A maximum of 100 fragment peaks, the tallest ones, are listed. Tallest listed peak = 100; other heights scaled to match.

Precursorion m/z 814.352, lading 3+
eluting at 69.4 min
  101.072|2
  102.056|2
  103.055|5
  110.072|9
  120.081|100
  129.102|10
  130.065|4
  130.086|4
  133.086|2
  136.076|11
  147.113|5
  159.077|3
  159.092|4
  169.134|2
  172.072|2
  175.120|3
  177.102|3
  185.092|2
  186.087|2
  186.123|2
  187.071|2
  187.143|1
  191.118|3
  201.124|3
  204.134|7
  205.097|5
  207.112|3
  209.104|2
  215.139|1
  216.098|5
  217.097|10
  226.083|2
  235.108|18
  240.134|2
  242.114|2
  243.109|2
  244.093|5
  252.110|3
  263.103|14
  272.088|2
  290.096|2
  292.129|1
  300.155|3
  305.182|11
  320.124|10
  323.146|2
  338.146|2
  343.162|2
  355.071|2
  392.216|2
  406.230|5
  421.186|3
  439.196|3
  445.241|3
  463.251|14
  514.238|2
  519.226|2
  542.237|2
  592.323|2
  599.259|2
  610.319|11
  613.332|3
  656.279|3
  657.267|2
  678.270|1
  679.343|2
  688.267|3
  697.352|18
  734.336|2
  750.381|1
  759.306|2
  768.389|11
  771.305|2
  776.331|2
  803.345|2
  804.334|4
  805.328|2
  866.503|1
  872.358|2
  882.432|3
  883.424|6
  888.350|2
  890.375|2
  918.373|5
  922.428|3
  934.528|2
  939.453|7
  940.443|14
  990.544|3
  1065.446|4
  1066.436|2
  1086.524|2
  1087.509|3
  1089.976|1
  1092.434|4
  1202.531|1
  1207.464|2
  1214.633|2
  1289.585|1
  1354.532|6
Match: FDGFEAHNFSSDFGN[Deamidated]ASFGTTGK [0.65]; alternatively FDGFEAHNFSSDFGNASFGTTGK as its M+1 isotope [0.30]
The 1 Da shift has two readings: isotope or deamidation.
Taxon: Drosophila melanogaster
Precursor neutral mass: 2440.034 Da
Assignments, assuming the first: {"y1": 147.113, "y2": 204.134, "y3": 305.182, "y4": 406.230, "y5": 463.251, "y6": 610.319, "y7": 697.352, "y8": 768.389, "y9": 883.424, "y10": 940.443, "y11": 1087.509, "y12": 1202.531, "y21^2": 1089.976, "b2": 263.103, "b3": 320.124, "b7": 804.334, "b8": 918.373, "b9": 1065.446, "b12": 1354.532, "y1-18": 129.102, "y1-17": 130.086, "y2-18": 186.123, "y5-18": 445.241, "y7-18": 679.343, "y8-18": 750.381, "y10-18": 922.428, "b14-17^2": 771.305, "a2": 235.108, "a3": 292.129, "a7": 776.331, "a8": 890.375, "AS internal": 159.077, "GF-28 internal": 177.102, "N[Deamidated]A internal": 187.071, "GF internal": 205.097, "AH internal": 209.104, "GN[Deamidated]A internal": 244.093, "HN internal": 252.110, "SSD-18 internal": 272.088, "SSD internal": 290.096, "AHN internal": 323.146, "EAH internal": 338.146, "imm E": 102.056, "imm H": 110.072, "imm F": 120.081}

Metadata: The sample derives from Drosophila melanogaster. Protease: trypsin. Data were collected with HCD fragmentation on Q Exactive.